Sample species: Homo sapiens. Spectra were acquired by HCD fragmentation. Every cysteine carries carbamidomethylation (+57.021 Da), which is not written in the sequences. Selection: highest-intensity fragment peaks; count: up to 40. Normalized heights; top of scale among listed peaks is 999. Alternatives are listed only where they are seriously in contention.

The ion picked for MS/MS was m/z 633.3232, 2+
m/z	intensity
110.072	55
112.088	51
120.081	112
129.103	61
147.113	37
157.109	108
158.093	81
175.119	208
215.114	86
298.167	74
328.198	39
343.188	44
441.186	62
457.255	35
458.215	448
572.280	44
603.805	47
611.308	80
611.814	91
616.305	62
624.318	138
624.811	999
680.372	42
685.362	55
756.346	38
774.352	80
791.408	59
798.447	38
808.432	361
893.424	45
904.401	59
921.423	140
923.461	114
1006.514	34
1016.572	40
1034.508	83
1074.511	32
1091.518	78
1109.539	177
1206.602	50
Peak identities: 112.088 [R-NH3 immonium], 120.081 [F immonium], 157.109 [y1-H2O], 158.093 [y1-NH3], 175.119 [y1], 215.114 [y2-NH3], 328.198 [y3-NH3], 343.188 [b2], 441.186 [b3-NH3], 458.215 [b3], 624.318 [prec-H2O++], 624.811 [prec-NH3++], 680.372 [y6], 756.346 [b6-H2O], 774.352 [b6], 791.408 [y7-NH3], 808.432 [y7], 893.424 [a7], 904.401 [b7-NH3], 921.423 [b7], 923.461 [y8], 1006.514 [a8], 1034.508 [b8], 1074.511 [b9-NH3], 1109.539 [y9]
Putative peptide: RWDQSTFIGR
Posterior probability: 50%
Runners-up: RWDQSTFLGR (50%)
Leucine and isoleucine cannot be told apart here.
Precursor neutral mass: 1264.632 Da